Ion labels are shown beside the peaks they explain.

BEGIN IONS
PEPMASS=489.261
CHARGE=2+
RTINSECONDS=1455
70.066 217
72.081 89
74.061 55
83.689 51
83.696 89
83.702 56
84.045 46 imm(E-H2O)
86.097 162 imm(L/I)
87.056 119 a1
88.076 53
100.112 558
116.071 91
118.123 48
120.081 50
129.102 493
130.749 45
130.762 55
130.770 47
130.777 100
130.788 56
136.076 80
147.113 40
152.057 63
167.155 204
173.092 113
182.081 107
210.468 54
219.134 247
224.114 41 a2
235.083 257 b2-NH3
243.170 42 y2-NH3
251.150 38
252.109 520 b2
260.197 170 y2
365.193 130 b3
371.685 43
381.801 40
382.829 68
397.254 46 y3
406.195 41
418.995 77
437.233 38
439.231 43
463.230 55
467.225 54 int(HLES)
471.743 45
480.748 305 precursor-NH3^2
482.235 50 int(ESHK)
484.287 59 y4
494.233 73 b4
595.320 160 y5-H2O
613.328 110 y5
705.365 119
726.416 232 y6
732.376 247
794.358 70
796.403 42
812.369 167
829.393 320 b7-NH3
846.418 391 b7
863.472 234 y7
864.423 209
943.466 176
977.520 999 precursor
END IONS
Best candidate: NHLESHKL
ID confidence: secure, 99%
Modified residues: none; Formula: C42H68N14O13; Explained intensity: 50%; Cleavages seen: 7 of 7; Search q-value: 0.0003

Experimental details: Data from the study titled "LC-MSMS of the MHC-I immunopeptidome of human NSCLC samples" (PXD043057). This one is from Homo sapiens. Sample conditions: material: lung tumor tissue; clinical group: non-small cell lung carcinoma; extract: MHC class I immunoprecipitation (W6/32), eluted peptides. Note that the peptides were measured with no protease digestion. MS instrument: orbitrap.